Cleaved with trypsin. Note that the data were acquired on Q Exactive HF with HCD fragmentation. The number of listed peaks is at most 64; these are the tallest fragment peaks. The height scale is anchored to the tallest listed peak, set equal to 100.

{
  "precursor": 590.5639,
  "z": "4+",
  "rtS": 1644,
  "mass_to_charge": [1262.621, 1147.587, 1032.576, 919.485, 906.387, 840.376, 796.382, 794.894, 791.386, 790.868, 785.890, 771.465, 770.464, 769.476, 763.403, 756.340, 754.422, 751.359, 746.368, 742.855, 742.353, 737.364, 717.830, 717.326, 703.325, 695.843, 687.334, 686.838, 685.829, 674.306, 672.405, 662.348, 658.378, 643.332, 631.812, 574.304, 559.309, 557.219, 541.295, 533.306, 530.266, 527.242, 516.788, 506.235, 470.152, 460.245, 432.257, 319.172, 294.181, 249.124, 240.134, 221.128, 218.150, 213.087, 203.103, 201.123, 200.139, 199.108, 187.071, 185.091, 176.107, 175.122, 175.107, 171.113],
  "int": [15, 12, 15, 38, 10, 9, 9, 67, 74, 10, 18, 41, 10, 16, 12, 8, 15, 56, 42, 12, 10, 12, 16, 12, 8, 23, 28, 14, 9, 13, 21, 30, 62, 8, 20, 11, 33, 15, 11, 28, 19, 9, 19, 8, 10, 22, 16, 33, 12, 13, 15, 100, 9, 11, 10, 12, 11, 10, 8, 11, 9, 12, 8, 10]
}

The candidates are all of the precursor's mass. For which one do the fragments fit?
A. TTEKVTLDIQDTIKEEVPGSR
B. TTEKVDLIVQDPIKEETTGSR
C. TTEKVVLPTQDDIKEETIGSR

C, which is TTEKVVLPTQDDIKEETIGSR. For the b and y ions, the match counts are 5 for A, 5 for B and 23 for C.

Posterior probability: 99%
Assignments: 171.113 is int(IG) | 175.107 is a2 | 175.122 is y1 | 185.091 is b2-18 | 199.108 is int(PT) | 203.103 is b2 | 319.172 is y3 | 432.257 is y4 | 460.245 is b4 | 516.788 is y9(2+) | 530.266 is y14(3+) | 533.306 is y5 | 541.295 is b5-18 | 557.219 is int(PTQDD) | 559.309 is b5 | 574.304 is y10(2+) | 631.812 is y11(2+) | 643.332 is b17(3+) | 658.378 is b6 | 662.348 is y6 | 686.838 is y12-18(2+) | 687.334 is y12-17(2+) | 695.843 is y12(2+) | 737.364 is y13-18(2+) | 746.368 is y13(2+) | 771.465 is b7 | 785.890 is y14-18(2+) | 791.386 is y7 | 794.894 is y14(2+) | 919.485 is y8 | 1032.576 is y9 | 1147.587 is y10 | 1262.621 is y11